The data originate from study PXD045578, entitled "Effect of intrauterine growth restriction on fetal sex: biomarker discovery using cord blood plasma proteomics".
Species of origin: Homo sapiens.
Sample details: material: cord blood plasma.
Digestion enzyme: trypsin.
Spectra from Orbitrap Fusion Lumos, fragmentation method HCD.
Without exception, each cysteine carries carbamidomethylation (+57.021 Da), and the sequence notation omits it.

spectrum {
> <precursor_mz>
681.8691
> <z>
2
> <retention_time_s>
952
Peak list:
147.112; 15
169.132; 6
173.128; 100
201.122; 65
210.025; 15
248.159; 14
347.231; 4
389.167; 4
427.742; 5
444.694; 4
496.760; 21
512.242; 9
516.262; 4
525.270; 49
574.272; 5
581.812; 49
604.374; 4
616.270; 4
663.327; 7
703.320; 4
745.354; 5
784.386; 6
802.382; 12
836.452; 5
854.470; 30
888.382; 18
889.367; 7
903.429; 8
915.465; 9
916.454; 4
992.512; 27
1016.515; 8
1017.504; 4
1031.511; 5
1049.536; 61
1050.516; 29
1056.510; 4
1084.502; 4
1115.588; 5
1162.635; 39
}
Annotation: 147.112 (y1) | 248.159 (y2) | 347.231 (y3) | 992.512 (y9) | 496.760 (y9(2+)) | 1049.536 (y10) | 525.270 (y10(2+)) | 581.812 (y11(2+)) | 201.122 (b2) | 1016.515 (b10) | 1115.588 (b11) | 1031.511 (y10-H2O) | 516.262 (y10-H2O(2+)) | 173.128 (a2)
Best candidate: TVIGPD(-18.01)GHKEVTK
Estimated confidence: 0.65
Alternative assignments: TVIGPDGHKE(-18.01)VTK (0.15)
Protein: Fibrinogen alpha chain (FGA, P02671); Taxon: Homo sapiens